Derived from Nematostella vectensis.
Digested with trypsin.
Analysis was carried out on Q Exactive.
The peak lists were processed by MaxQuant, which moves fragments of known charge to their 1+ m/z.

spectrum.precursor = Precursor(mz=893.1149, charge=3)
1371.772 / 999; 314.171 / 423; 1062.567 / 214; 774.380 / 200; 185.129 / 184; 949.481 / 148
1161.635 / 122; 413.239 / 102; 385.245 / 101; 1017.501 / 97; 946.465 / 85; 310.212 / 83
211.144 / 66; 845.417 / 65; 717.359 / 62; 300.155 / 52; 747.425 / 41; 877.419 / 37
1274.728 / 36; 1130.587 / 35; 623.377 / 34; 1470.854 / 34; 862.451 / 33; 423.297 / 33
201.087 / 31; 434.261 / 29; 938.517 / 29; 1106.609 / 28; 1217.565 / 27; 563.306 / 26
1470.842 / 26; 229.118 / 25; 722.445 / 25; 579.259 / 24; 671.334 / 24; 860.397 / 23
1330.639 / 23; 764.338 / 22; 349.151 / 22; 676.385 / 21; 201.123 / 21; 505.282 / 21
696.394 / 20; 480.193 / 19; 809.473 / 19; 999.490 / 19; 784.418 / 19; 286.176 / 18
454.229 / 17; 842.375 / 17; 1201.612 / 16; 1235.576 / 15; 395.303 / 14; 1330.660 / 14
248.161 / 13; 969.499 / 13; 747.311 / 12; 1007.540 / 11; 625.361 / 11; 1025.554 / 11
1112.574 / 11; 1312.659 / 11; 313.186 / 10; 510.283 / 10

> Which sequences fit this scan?
FSNMVNAIGAETIQAIATAGPDMQVK
Match probability: 99%

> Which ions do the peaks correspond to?
505.282 (y4) | 717.359 (y6 +PD) | 774.380 (y7 +G) | 845.417 (y8 +A) | 946.465 (y9 +T) | 1017.501 (y10 +A) | 1130.587 (y11 +I) | 1201.612 (y12 +A) | 349.151 (b3 +FSN) | 480.193 (b4 +M) | 579.259 (b5 +V) | 764.338 (b7 +NA) | 877.419 (b8 +I) | 1235.576 (b12) | 999.490 (y10-H2O) | 1112.574 (y11-H2O) | 1312.659 (y13-NH3) | 747.311 (b7-NH3) | 860.397 (b8-NH3) | 1217.565 (b12-H2O) | 1330.639 (b13-H2O) | 286.176 (int IAT) | 313.186 (int IQA)

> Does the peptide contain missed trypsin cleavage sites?
No, none.

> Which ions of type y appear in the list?
y4, y6, y7, y8, y9, y10, y11 and y12.

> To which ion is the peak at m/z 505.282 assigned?
That's y4 at m/z 505.282, in other words the last 4 residues (MQVK), charge 1+.